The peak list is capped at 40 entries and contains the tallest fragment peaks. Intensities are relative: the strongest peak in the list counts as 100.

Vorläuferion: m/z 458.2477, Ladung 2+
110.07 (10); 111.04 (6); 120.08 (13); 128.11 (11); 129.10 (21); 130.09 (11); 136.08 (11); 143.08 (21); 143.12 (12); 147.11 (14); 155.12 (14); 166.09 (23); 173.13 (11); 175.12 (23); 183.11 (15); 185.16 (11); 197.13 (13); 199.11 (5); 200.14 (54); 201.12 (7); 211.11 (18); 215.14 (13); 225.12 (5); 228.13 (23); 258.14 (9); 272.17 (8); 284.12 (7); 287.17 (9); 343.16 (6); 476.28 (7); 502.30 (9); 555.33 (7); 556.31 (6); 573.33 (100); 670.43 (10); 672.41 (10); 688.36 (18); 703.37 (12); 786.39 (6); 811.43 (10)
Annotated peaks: {"175.12": "y1 +R", "476.28": "y4 +TIS", "573.33": "y5 +P", "287.17": "y5^2", "688.36": "y6 +D", "228.13": "b2 +NL", "343.16": "b3 +D", "555.33": "y5-18", "556.31": "y5-17", "211.11": "b2-17", "200.14": "a2", "173.13": "internal-IS-28", "183.11": "internal-IS-18", "197.13": "internal-TI-18", "199.11": "internal-PT", "201.12": "internal-IS", "215.14": "internal-TI"}
Potential peptides:
1) NLDPTISR | high
PTMs: none; Molecular formula: C38H66N12O14; Calculated mass: 914.4821 Da; Share of listed intensity explained: 56%; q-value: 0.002; Measured neutral mass: 914.481 Da

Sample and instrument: The sample originates from Drosophila melanogaster. The protein sample was treated with trypsin for digestion. Recorded with HCD fragmentation (instrument: Q Exactive).